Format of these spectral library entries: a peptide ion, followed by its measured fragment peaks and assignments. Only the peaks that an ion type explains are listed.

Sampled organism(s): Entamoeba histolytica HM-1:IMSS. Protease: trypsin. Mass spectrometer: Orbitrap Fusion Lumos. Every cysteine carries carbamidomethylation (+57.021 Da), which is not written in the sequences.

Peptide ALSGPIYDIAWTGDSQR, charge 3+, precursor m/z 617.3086
155.082	7	internal GP
157.133	69	a2
159.092	100	immonium W
173.128	7	internal LS-CO
175.119	17	y1
183.149	24	internal PI-CO
185.128	29	b2
201.123	7	internal LS
211.144	8	internal PI
216.098	5	internal SQ
242.114	10	internal SGP
258.124	6	internal AW
268.165	5	internal GPI
279.098	6	internal YD
355.197	9	internal LSGP
390.209	36	y3
408.224	4	b5-H2O
416.682	5	y7-NH3++
489.234	20	internal PIYD
505.234	16	y4
511.323	4	a6
521.308	5	b6-H2O
539.318	6	b6
562.258	84	y5
602.320	6	internal PIYDI
663.305	90	y6
799.393	6	b8-H2O
817.409	23	b8
831.373	9	y7-H2O
849.384	54	y7
902.408	5	y8-H2O
920.421	34	y8
930.491	5	b9
983.518	5	b10-H2O
1033.511	7	y9
1148.538	9	y10
1293.578	4	y11-H2O
1311.598	10	y11
ID confidence: very strong, 99%

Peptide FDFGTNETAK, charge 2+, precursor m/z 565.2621
120.081	100	immonium F
129.102	26	y1-H2O
130.086	11	y1-NH3
147.113	17	y1
159.077	3	internal GT
200.140	4	y2-H2O
201.123	5	y2-NH3
218.149	5	y2
235.108	23	a2
244.093	3	internal NE
263.103	18	b2
301.187	5	y3-H2O
319.198	7	y3
448.240	3	y4
562.282	5	y5
663.331	10	y6
702.341	3	y7-H2O
720.352	26	y7
849.410	5	y8-H2O
867.420	22	y8
964.438	3	y9-H2O
965.427	3	y9-NH3
982.446	13	y9
ID confidence: very strong, 99%